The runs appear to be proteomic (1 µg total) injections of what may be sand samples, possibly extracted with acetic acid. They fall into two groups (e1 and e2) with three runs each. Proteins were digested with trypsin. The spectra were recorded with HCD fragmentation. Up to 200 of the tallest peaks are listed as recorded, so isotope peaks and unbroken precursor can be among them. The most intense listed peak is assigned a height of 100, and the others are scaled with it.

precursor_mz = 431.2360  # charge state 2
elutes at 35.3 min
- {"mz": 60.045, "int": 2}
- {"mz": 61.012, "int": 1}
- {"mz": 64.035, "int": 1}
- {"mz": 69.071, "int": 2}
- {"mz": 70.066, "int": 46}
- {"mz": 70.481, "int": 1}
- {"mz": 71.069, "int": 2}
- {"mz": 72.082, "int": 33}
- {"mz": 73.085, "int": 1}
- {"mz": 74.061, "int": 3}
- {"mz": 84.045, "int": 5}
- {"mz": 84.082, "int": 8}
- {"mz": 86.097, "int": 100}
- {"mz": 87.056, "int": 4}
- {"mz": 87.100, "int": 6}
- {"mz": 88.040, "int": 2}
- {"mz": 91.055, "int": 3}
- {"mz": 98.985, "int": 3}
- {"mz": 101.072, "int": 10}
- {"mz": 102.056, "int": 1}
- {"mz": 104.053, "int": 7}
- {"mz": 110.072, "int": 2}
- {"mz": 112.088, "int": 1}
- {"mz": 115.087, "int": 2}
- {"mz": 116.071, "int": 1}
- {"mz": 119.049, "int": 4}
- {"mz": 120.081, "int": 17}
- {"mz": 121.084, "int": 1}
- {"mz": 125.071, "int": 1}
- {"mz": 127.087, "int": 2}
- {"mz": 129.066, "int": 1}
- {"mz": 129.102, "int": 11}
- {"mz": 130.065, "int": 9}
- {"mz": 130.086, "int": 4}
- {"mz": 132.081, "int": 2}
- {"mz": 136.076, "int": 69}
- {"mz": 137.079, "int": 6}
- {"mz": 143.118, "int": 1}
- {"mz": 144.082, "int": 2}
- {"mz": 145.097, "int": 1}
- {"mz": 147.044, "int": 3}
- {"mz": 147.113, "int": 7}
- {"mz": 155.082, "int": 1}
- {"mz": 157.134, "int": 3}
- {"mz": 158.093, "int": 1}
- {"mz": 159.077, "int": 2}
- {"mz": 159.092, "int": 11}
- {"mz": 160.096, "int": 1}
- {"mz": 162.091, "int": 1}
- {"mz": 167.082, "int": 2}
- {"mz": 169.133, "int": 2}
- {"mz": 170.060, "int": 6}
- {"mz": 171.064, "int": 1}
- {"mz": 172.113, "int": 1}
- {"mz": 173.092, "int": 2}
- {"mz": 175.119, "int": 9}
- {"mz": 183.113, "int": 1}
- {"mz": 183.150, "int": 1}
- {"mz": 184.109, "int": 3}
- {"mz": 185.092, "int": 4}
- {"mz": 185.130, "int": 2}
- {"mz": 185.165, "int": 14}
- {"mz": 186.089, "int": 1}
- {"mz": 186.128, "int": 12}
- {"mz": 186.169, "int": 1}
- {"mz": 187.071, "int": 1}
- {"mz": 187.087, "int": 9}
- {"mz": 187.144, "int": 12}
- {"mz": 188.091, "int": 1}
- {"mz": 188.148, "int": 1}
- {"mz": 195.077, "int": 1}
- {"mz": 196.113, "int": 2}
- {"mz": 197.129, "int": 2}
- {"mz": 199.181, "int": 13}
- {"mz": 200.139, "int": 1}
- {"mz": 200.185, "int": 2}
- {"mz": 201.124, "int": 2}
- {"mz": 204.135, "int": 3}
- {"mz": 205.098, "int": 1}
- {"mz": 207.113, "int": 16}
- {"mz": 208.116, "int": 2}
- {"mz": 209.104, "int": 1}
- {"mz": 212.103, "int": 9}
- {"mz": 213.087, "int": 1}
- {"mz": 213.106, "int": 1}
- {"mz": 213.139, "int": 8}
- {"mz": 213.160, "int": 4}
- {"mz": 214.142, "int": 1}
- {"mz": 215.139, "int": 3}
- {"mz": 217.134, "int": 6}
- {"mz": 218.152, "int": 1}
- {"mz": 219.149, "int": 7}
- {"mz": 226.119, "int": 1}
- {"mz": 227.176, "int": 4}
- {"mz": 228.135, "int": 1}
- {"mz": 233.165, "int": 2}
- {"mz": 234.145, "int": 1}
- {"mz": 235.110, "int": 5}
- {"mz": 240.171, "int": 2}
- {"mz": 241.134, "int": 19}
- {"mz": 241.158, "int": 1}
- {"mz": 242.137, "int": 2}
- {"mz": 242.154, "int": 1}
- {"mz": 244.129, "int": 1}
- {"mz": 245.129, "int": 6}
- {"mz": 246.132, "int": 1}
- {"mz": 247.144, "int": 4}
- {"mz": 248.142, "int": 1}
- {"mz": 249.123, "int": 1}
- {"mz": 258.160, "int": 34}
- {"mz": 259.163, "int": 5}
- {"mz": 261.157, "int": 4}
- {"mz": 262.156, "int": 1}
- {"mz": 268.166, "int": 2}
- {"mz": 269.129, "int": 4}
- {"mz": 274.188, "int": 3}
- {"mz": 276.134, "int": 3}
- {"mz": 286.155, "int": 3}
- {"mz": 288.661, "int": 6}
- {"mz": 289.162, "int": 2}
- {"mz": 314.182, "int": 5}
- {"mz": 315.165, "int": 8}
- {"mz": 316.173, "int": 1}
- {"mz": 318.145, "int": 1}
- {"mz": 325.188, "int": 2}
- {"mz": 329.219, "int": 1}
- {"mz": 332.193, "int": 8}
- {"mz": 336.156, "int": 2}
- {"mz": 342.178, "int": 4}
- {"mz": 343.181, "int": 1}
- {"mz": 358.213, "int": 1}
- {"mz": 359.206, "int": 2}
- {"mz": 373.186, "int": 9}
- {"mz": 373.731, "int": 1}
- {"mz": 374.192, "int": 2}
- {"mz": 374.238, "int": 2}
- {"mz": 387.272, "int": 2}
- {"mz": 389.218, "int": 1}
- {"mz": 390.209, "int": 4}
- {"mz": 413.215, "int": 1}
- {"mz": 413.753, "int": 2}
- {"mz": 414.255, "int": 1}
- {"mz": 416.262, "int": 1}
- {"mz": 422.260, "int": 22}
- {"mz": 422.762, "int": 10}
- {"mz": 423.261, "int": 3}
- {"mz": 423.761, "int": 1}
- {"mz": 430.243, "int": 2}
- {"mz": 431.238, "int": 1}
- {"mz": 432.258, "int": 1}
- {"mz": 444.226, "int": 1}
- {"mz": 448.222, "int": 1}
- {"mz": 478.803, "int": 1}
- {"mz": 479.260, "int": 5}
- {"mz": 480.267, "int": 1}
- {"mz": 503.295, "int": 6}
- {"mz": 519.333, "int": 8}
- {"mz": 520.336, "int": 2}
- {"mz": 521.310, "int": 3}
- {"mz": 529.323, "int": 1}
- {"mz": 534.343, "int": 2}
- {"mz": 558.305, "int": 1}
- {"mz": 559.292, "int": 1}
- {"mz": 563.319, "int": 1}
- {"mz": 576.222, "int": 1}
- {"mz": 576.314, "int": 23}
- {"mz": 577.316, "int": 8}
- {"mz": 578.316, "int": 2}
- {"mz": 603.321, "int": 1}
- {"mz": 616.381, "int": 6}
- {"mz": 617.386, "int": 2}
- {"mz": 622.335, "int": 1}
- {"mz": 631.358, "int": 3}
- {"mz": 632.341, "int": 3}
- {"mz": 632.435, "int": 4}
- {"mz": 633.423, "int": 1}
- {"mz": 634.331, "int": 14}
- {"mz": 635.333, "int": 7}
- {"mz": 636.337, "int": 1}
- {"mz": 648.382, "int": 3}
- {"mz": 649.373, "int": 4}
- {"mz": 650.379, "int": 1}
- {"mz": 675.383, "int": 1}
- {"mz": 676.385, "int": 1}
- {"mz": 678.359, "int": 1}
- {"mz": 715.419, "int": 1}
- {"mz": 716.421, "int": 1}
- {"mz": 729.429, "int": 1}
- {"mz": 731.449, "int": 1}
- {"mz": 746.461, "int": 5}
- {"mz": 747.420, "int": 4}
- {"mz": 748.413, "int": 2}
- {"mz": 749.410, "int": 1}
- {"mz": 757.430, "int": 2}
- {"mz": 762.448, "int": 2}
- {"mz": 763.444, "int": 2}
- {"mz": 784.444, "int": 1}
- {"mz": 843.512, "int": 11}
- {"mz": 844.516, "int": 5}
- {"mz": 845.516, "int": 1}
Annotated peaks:
y1 +K: 147.113
y2 +G: 204.135
y3 +Q: 332.193
y4 +F: 479.260
y5 +P: 576.314
y5²⁺: 288.661
y6 +V: 675.383
b2 +WV: 286.155
y1-H2O: 129.102
y1-NH3: 130.086
y3-H2O: 314.182
y3-NH3: 315.165
y5-NH3: 559.292
a2: 258.160
prec²⁺: 431.238
internal-PFQ: 373.186
imm P: 70.066
imm V: 72.082
imm Q-NH3: 84.045
imm K-NH3: 84.082
imm Q: 101.072
imm F: 120.081
imm W: 159.092
imm P iso1: 71.069
imm V iso1: 73.085
imm F iso1: 121.084
imm W iso1: 160.096
a2 iso1: 259.163
y5²⁺ iso1: 289.162
internal-PFQ iso1: 374.192
y4 iso1: 480.267
y5 iso1: 577.316
y5 iso2: 578.316
y6 iso1: 676.385
Sequences that fit:
1. WVPFQGK, probability 99%
Monoisotopic mass: 860.4545 Da; Matched intensity: 30%; Bonds covered: 6 of 6; Measured neutral mass: 860.457 Da